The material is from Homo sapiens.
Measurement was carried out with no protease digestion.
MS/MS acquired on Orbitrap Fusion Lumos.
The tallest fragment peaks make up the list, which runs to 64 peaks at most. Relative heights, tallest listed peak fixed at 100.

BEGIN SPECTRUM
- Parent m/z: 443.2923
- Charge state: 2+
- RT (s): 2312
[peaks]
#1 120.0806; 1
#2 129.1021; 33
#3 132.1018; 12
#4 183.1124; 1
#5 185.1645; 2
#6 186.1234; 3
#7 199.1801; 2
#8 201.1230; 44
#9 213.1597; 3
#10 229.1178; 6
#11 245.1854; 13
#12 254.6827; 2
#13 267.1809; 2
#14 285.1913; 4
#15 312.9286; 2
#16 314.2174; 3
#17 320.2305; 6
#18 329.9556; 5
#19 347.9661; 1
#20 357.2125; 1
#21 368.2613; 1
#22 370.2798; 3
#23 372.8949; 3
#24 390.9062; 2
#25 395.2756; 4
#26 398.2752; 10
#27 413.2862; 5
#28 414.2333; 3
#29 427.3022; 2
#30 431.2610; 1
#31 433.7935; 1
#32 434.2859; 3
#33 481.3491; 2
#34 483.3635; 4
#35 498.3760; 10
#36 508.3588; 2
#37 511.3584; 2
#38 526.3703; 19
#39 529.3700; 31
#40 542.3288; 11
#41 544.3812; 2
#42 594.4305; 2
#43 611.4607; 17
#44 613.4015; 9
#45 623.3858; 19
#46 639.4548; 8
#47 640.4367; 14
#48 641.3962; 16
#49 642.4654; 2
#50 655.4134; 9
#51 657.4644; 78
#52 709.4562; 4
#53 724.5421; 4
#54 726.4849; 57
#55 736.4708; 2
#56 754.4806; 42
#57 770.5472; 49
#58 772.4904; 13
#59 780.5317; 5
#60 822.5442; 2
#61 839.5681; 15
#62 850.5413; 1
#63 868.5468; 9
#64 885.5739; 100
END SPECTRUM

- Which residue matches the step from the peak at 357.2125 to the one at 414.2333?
  The interval measures 57.0208 and matches glycine (G), residue mass 57.0215.

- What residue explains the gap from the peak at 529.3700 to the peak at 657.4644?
  It works out to 128.0944, which fits lysine (K) (residue mass 128.0950).

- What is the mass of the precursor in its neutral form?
  884.570 Da, calculated as (m/z − 1.00728) × 2.

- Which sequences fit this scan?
  DLKGKVLI [99%]

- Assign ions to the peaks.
  885.5739 = p; 657.4644 = y6; 726.4849 = a7; 770.5472 = y7; 201.1230 = a2; 754.4806 = b7; 529.3700 = y5; 623.3858 = b6-H2O; 641.3962 = b6; 640.4367 = y6-NH3; 245.1854 = y2; 132.1018 = y1; 542.3288 = b5; 398.2752 = int(GKVL); 613.4015 = a6; 229.1178 = b2; 413.2862 = int(KGKV); 285.1913 = int(GKV); 186.1234 = int(KG); 213.1597 = int(VL); 314.2174 = int(KGK); 434.2859 = p-H2O 2+; 414.2333 = b4; 185.1645 = int(VL-CO); 427.3022 = int(LKGK); 736.4708 = b7-H2O; 357.2125 = b3

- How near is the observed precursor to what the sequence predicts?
  The theoretical m/z is 443.2920, which gives an error of +0.6 ppm.

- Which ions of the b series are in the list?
  b2, b3, b4, b5, b6 and b7.

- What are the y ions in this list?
  y1, y2, y5, y6 and y7.